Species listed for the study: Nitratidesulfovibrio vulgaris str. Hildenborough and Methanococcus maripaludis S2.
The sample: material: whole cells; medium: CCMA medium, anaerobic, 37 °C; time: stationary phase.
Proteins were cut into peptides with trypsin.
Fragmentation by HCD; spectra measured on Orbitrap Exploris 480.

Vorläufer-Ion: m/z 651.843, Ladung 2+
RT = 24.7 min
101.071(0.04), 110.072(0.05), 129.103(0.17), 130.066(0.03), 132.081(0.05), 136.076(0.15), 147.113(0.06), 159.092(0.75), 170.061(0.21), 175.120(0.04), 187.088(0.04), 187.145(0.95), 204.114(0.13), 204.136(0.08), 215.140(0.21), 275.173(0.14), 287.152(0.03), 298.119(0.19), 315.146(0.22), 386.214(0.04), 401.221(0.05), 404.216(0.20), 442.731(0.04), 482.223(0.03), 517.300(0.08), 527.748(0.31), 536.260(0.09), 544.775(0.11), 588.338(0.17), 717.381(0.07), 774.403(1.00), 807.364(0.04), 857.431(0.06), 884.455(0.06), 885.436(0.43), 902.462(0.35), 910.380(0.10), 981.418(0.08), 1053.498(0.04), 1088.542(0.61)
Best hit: TIWQGEAIEAGK
Confidence in the match: 99%
Monoisotopic mass: 1301.6616 Da
Share of listed intensity explained: 79%
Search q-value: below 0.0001
Species: Methanococcus maripaludis
Measured neutral mass: 1301.671 Da
Residues whose order the peaks leave open: T1-I2
Annotation: 147.11 (y1), 204.14 (y2), 275.17 (y3), 404.22 (y4), 517.30 (y5), 588.34 (y6), 717.38 (y7), 774.40 (y8), 902.46 (y9), 1088.54 (y10), 544.78 (y10 2+), 215.14 (b2), 401.22 (b3), 129.10 (y1-H2O), 884.46 (y9-H2O), 885.44 (y9-NH3), 442.73 (y9-H2O 2+), 536.26 (y10-NH3 2+), 187.15 (a2), 287.15 (internal WQ-CO), 315.15 (internal WQ), 101.07 (imm. Q), 159.09 (imm. W)